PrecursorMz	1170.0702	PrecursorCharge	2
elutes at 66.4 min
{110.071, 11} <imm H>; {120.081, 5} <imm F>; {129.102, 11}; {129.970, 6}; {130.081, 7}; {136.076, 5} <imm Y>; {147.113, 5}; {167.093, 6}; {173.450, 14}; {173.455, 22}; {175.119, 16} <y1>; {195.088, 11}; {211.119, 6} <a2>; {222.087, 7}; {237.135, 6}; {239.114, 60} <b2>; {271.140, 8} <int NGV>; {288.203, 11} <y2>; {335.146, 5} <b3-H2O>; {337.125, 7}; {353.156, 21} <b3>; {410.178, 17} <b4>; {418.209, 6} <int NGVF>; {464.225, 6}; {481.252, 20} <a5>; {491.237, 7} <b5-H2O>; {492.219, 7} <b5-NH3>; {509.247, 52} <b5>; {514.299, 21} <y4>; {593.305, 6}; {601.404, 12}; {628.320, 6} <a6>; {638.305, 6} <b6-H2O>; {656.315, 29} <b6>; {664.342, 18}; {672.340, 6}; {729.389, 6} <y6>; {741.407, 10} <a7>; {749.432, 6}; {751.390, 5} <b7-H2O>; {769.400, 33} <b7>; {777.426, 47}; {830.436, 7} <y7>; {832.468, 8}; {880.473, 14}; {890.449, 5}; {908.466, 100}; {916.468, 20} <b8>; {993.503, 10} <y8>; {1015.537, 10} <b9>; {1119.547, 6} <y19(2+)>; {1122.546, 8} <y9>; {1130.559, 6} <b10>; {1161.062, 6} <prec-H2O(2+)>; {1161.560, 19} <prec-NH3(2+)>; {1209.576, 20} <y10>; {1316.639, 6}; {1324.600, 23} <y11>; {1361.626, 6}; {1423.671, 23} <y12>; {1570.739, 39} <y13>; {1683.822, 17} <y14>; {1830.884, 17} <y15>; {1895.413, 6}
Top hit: THNGVFIFVDSEYTTNPELR, secure, 99%
Elemental formula: C105H155N27O34
Monoisotopic mass: 2338.1230 Da
Matched intensity: 63%
From protein: 3,4-dihydroxy-2-butanone 4-phosphate synthase (ribB2, A0AA86AL10)
Neutral mass: 2338.126 Da

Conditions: The study's record names Sulfurospirillum multivorans and Sulfurospirillum cavolei NBRC 109482. Conditions of this sample: material: cells; extract: crude extract, short SDS gel cleanup. Digestion of the proteins employed trypsin. Tandem mass spectra were obtained on Orbitrap Fusion by means of HCD fragmentation.